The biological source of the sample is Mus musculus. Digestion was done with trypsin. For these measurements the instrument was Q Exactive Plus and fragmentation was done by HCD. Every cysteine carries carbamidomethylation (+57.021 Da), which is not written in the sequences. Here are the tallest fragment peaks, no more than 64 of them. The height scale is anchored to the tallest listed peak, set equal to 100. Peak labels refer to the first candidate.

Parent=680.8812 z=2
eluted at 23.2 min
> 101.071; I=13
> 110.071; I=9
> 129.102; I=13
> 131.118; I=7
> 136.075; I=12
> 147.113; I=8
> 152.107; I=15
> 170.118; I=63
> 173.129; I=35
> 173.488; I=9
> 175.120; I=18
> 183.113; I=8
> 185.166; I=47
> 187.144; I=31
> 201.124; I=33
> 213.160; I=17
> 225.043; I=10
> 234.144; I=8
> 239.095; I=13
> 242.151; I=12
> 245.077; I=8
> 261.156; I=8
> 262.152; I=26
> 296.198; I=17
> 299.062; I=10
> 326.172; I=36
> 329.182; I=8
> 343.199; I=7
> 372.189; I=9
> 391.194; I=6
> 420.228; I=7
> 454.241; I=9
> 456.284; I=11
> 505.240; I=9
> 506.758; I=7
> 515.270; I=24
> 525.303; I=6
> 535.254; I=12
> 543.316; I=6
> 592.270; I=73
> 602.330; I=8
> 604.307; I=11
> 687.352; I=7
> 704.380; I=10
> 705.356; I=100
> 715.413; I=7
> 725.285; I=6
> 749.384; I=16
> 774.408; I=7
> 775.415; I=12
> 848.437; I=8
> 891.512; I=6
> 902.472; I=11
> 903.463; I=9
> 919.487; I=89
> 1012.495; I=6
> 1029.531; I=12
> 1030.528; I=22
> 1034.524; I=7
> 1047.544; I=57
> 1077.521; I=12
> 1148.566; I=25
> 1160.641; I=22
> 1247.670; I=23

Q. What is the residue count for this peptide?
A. Residues: 11.

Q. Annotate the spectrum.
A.
- 175.120: y1+
- 262.152: y2+
- 391.194: y3+
- 505.240: y4+
- 592.270: y5+
- 705.356: y6+
- 919.487: y7+
- 1047.544: y8+
- 1160.641: y9+
- 1247.670: y10+
- 201.124: b2+
- 687.352: y6-H2O+
- 902.472: y7-NH3+
- 1029.531: y8-H2O+
- 1030.528: y8-NH3+
- 515.270: y8-H2O++
- 183.113: b2-H2O+
- 296.198: b3-H2O+
- 173.129: a2+
- 242.151: internal IQ
- 329.182: internal SIQ
- 343.199: internal QK[+86.0368]
- 456.284: internal IQK[+86.0368]
- 543.316: internal SIQK[+86.0368]
- 101.071: imm(Q)

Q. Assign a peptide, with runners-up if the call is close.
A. {"ISIQK[+86.0368]LSNESR": 0.90}

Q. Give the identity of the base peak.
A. That's y6+ at m/z 705.356, in other words the last 6 residues (LSNESR), charge 1+.